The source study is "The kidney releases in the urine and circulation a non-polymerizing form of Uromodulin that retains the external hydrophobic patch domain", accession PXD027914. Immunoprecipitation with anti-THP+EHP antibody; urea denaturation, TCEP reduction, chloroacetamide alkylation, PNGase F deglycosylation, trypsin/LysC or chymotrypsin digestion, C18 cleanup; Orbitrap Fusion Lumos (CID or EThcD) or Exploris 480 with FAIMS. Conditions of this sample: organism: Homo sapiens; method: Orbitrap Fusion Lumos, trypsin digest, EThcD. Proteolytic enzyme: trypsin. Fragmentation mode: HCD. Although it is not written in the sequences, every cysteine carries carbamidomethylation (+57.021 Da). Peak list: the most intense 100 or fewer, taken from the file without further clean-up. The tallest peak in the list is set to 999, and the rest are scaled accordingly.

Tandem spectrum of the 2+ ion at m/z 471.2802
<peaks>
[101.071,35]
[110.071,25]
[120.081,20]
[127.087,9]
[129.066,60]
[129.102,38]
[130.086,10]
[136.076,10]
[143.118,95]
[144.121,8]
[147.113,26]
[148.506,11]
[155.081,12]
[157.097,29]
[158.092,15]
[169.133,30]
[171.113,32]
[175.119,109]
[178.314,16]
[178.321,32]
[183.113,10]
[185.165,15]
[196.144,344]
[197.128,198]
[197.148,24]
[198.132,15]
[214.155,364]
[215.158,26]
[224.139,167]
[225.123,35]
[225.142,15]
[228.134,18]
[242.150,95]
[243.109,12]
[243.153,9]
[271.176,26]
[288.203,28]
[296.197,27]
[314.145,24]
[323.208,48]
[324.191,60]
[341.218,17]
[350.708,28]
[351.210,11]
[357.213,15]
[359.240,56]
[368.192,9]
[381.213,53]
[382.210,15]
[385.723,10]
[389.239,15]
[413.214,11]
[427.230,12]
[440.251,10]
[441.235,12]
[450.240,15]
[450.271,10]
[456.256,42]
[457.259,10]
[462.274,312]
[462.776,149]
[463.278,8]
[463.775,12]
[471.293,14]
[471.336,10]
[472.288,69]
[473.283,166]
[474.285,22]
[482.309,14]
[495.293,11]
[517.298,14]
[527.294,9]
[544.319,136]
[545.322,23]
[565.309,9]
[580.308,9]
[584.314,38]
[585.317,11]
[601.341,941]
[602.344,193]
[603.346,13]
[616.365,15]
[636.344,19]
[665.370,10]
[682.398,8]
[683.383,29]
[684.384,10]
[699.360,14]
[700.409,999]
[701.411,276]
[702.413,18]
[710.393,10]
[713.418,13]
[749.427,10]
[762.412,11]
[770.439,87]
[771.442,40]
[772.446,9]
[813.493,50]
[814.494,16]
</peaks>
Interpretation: QIVGANALR (prob. 0.99)
Formula: C40H72N14O12
Mass error: +0.5 ppm
Intensity explained: 77%
Bond coverage: 8 of 8
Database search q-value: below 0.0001
Measured neutral mass: 940.546 Da
Residues the ladder does not order: none
Assigned peaks: 101.071 a1, 129.066 internal-GA, 129.102 internal-VG-CO, 157.097 internal-VG, 158.092 y1-NH3, 175.119 y1, 214.155 a2, 215.158 a2 13C, 224.139 b2-H2O, 225.123 b2-NH3, 225.142 b2-H2O 13C, 242.150 b2, 243.109 internal-GAN, 243.153 b2 13C, 271.176 y2-NH3, 288.203 y2, 314.145 internal-GANA, 323.208 b3-H2O, 324.191 b3-NH3, 341.218 b3, 350.708 y7²⁺, 351.210 y7²⁺ 13C, 359.240 y3, 381.213 b4-NH3, 456.256 y4-NH3, 457.259 y4-NH3 13C, 462.274 p-H2O²⁺, 462.776 p-H2O²⁺ 13C, 463.278 p-H2O²⁺ 13C2, 473.283 y4, 474.285 y4 13C, 527.294 y5-NH3, 544.319 y5, 545.322 y5 13C, 565.309 b6-H2O, 584.314 y6-NH3, 585.317 y6-NH3 13C, 601.341 y6, 602.344 y6 13C, 603.346 y6 13C2, 636.344 b7-H2O, 683.383 y7-NH3, 684.384 y7-NH3 13C, 700.409 y7, 701.411 y7 13C, 702.413 y7 13C2, 749.427 b8-H2O, 813.493 y8, 814.494 y8 13C
Probably co-isolated: AVGPVQIEK (2+), giving 147.113 y1, 171.113 b2, 228.134 b3, 389.239 y3, 517.298 y4, 616.365 y5, 713.418 y6, 770.439 y7